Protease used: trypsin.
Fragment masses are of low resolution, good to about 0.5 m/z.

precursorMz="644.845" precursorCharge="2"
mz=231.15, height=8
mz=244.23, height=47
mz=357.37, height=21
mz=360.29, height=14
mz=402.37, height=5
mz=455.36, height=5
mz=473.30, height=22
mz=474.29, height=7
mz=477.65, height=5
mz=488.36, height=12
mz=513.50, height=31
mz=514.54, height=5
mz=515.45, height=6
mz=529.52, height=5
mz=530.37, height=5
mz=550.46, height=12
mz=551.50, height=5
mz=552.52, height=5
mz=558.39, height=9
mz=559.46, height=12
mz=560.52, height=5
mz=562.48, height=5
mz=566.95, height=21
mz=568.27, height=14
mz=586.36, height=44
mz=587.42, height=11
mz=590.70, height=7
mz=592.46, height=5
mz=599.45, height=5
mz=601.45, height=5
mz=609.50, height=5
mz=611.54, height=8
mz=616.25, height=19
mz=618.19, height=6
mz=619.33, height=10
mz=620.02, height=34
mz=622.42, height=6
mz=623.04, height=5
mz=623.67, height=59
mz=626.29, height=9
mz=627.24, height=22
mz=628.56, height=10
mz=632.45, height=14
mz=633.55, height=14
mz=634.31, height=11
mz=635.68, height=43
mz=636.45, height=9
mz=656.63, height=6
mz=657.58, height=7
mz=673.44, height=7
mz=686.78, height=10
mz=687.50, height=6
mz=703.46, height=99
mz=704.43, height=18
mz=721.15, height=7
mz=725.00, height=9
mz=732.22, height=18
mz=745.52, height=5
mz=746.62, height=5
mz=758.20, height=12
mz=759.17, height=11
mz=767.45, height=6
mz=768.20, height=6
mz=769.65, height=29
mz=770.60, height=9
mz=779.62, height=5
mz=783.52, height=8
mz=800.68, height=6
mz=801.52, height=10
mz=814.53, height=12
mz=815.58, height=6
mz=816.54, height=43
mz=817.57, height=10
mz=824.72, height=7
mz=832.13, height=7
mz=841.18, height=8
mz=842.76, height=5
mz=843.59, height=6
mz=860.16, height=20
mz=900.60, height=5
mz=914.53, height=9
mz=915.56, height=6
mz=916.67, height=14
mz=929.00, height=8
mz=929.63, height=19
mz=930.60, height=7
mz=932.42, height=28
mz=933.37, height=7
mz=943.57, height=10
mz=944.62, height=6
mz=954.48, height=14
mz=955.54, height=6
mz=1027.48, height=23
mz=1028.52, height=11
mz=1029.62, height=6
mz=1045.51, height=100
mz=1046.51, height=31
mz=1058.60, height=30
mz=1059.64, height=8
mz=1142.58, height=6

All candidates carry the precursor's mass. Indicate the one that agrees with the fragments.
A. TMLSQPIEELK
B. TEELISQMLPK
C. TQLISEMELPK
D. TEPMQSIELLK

It's B: TEELISQMLPK.

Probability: 0.99
Ions assigned: 231.15 is b2 | 244.23 is y2 | 357.37 is y3 | 360.29 is b3 | 455.36 is b4-H2O | 473.30 is b4 | 474.29 is b4 M+1 | 488.36 is y4 | 558.39 is a5 | 568.27 is b5-H2O | 586.36 is b5 | 587.42 is b5 M+1 | 599.45 is y5-NH3 | 635.68 is precursor-H2O^2 | 673.44 is b6 | 703.46 is y6 | 704.43 is y6 M+1 | 783.52 is b7-H2O | 801.52 is b7 | 816.54 is y7 | 817.57 is y7 M+1 | 914.53 is b8-H2O | 929.63 is y8 | 930.60 is y8 M+1 | 932.42 is b8 | 933.37 is b8 M+1 | 1027.48 is b9-H2O | 1045.51 is b9 | 1046.51 is b9 M+1 | 1058.60 is y9 | 1059.64 is y9 M+1 | 1142.58 is b10